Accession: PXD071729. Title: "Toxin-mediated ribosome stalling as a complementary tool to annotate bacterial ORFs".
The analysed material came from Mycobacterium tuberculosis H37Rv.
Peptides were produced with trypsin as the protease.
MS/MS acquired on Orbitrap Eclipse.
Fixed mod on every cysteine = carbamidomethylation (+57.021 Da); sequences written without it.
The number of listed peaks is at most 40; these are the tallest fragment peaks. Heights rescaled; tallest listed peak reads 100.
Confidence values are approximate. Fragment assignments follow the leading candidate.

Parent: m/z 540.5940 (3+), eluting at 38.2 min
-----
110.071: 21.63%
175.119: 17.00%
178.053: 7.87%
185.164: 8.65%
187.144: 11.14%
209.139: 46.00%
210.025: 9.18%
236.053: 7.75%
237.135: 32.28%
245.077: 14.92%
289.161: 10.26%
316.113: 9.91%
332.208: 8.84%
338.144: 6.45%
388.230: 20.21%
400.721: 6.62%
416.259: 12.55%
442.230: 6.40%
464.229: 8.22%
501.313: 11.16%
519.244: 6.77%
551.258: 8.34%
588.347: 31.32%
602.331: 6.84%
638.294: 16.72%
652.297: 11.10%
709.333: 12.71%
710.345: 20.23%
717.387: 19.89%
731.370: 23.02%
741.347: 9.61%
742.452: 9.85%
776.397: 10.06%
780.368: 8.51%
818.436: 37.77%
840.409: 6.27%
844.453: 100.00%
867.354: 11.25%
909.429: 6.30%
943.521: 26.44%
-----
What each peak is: 175.119 y1+, 464.229 y4+, 551.258 y5+, 638.294 y6+, 709.333 y7+, 741.347 b7+, 780.368 y8+, 840.409 b8+
Peptide: SPSKPDEVAASSTMGR - 0.90
Share of listed intensity explained: 13%
Backbone bonds with an ion: 7 of 15
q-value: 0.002
Protein match: Uncharacterized ABC transporter permease Rv0072 (Rv0072, P9WG17)
Species: Mycobacterium tuberculosis
Order not fixed by the main ion series: S1-E7, T13-G15